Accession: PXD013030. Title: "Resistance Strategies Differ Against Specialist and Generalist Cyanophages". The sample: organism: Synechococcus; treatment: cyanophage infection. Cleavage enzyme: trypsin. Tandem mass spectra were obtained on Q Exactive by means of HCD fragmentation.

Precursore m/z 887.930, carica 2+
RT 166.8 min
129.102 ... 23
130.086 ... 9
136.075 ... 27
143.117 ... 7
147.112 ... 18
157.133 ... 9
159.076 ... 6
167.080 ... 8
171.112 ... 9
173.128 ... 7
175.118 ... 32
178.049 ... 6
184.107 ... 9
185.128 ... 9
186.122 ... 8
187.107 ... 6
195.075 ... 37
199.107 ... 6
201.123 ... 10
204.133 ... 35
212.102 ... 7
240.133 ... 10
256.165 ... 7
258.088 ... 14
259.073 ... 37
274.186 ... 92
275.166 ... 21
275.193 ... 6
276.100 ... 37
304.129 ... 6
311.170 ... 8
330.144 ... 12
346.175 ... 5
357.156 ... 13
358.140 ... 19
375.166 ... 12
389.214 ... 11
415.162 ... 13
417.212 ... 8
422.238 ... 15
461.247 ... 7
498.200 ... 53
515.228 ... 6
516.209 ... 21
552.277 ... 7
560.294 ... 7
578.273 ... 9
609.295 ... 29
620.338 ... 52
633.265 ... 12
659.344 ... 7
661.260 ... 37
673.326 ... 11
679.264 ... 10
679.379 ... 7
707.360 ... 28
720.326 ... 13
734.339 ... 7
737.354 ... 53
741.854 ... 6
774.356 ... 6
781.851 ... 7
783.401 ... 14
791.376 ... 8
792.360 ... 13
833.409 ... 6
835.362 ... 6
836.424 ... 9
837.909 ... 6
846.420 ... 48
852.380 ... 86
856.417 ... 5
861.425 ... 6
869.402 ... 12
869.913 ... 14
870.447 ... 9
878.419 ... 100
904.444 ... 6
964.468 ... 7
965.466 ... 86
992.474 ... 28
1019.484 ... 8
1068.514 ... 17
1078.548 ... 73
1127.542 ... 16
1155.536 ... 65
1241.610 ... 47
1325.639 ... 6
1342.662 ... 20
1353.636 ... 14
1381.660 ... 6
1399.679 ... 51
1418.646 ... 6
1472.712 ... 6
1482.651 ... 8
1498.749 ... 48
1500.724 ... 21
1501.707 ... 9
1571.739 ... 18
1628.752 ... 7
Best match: RFQQFPGMYPTFAGK 0.90
Calculated monoisotopic mass: 1773.8661 Da | Explained intensity: 23% | Backbone bonds with an ion: 7 of 14 | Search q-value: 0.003 | Precursor neutral mass: 1773.845 Da | Residues whose order the peaks leave open: R1-Q4, P6-M8, P10-T11, F12-A13
Peaks accounted for:
- y1-H2O, 129.102
- y1-NH3, 130.086
- Imm-Y, 136.075
- y1, 147.112
- y2-H2O, 186.122
- y2-NH3, 187.107
- y2, 204.133
- internal-PTF, 346.175
- internal-PTFA, 417.212
- y4, 422.238
- b4, 560.294
- b9²⁺, 578.273
- y6, 620.338
- b5, 707.360
- b12-H2O²⁺, 741.854
- y7, 783.401
- b8, 992.474
- y10, 1068.514
- a9, 1127.542
- b9, 1155.536
- y12-H2O, 1325.639
- b11, 1353.636
- b13, 1571.739
- b14, 1628.752